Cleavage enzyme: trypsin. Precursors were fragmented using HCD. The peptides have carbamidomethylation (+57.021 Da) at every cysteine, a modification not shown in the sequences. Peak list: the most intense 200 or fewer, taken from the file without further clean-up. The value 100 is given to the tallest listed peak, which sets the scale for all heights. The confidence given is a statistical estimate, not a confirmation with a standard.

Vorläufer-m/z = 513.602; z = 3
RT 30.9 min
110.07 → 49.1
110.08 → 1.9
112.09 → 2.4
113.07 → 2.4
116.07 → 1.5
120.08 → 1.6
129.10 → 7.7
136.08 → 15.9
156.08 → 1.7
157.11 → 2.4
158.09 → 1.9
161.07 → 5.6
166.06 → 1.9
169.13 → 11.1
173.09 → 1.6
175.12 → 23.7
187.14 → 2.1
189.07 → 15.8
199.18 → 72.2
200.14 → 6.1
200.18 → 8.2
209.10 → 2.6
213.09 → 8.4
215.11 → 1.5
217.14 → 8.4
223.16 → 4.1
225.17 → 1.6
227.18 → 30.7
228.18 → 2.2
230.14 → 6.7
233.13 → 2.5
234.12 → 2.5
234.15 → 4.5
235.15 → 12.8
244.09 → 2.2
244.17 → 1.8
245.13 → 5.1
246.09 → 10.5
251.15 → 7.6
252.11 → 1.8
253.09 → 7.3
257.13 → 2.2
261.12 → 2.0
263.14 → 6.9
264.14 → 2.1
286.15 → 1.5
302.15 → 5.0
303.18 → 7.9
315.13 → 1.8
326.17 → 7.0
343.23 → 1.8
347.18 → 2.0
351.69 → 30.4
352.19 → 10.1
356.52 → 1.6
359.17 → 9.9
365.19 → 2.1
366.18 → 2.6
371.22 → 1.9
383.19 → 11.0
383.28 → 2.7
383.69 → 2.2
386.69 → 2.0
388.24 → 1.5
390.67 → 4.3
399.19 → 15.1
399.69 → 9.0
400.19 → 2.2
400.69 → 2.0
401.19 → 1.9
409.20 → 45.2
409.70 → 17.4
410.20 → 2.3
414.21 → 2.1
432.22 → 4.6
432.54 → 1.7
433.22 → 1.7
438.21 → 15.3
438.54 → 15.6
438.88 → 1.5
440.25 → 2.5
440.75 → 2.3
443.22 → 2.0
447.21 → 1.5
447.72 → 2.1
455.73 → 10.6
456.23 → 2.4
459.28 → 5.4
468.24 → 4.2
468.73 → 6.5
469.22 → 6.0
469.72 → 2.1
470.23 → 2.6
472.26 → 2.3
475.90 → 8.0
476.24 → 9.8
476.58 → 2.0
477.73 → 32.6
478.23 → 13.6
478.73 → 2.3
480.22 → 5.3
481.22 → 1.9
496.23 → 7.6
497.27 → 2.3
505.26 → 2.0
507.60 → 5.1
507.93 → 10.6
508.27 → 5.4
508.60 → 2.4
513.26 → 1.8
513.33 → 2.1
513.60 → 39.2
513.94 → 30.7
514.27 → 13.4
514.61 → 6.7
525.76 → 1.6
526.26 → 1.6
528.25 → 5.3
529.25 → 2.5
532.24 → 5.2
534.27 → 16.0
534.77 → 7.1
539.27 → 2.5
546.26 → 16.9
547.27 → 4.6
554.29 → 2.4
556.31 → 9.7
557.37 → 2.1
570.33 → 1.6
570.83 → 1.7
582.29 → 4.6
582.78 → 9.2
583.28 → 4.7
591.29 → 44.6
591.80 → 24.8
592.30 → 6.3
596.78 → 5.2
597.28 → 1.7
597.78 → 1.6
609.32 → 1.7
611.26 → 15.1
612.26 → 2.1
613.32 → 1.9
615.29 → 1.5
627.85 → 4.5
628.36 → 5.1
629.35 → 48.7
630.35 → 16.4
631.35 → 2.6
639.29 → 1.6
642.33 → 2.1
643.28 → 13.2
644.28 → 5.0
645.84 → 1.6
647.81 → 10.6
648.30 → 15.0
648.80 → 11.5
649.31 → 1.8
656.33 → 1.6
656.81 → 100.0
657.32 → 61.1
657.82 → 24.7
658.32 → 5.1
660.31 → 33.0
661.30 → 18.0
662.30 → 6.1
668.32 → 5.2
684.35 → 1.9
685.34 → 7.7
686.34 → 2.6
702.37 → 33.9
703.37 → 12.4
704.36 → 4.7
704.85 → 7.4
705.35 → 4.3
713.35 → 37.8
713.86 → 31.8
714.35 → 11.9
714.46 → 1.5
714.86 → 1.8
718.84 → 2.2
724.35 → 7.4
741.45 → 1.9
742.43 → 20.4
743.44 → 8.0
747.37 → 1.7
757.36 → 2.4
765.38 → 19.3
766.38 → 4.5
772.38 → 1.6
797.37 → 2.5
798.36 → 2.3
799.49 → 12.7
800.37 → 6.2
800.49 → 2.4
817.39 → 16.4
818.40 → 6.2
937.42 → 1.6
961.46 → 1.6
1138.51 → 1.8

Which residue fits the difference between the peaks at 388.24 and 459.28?
The gap equals 71.04 and corresponds to alanine (A), which has a residue mass of 71.04.

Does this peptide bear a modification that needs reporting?
Yes. Modification entry: deamidation on N7.

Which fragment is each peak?
175.12 is y1 +R | 388.24 is y3 +GR | 459.28 is y4 +A | 230.14 is y4^2+ | 702.37 is y6 +NE | 351.69 is y6^2+ | 817.39 is y7 +N[Deamidated] | 409.20 is y7^2+ | 477.73 is y8^2+ +H | 534.27 is y9^2+ +L | 591.29 is y10^2+ +N | 656.81 is y11^2+ +M | 438.21 is y11^3+ | 713.35 is y12^2+ +L | 475.90 is y12^3+ | 227.18 is b2 +IL | 472.26 is b4 +MN | 476.24 is b8^2+ | 157.11 is y1-18 | 158.09 is y1-17 | 371.22 is y3-17 | 286.15 is y5-17^2+ | 684.35 is y6-18 | 685.34 is y6-17 | 800.37 is y7-17 | 937.42 is y8-17 | 468.73 is y8-18^2+ | 469.22 is y8-17^2+ | 525.76 is y9-17^2+ | 582.78 is y10-17^2+ | 647.81 is y11-18^2+ | 648.30 is y11-17^2+ | 704.85 is y12-17^2+ | 199.18 is a2 | 507.60 is precursor-18^3+ | 507.93 is precursor-17^3+ | 513.60 is precursor^3+ | 217.14 is internal LM-28 | 223.16 is internal LH-28 | 244.09 is internal NE | 245.13 is internal LM | 246.09 is internal MN | 251.15 is internal LH | 253.09 is internal HN[Deamidated] | 315.13 is internal NEA | 359.17 is internal LMN | 365.19 is internal NLH | 366.18 is internal LHN[Deamidated] | 414.21 is internal EAGR | 480.22 is internal NLHN[Deamidated] | 496.23 is internal MNLH | 110.07 is imm. H | 112.09 is imm. R-17 | 200.18 is a2 isotope | 228.18 is b2 isotope | 352.19 is y6^2+ isotope | 409.70 is y7^2+ isotope | 410.20 is y7^2+ 2nd isotope | 438.54 is y11^3+ isotope | 438.88 is y11^3+ 2nd isotope | 469.72 is y8-17^2+ isotope | 478.23 is y8^2+ isotope | 478.73 is y8^2+ 2nd isotope | 481.22 is internal NLHN[Deamidated] isotope | 513.94 is precursor^3+ isotope | 514.27 is precursor^3+ 2nd isotope | 526.26 is y9-17^2+ isotope | 534.77 is y9^2+ isotope | 583.28 is y10-17^2+ isotope | 591.80 is y10^2+ isotope | 592.30 is y10^2+ 2nd isotope | 648.80 is y11-17^2+ isotope | 657.32 is y11^2+ isotope | 657.82 is y11^2+ 2nd isotope | 658.32 is y11^2+ 3rd isotope | 686.34 is y6-17 isotope | 703.37 is y6 isotope | 705.35 is y12-17^2+ isotope | 713.86 is y12^2+ isotope | 714.35 is y12^2+ 2nd isotope | 714.86 is y12^2+ 3rd isotope | 818.40 is y7 isotope

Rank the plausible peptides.
ILMNLHN[Deamidated]NEAGRR (secure)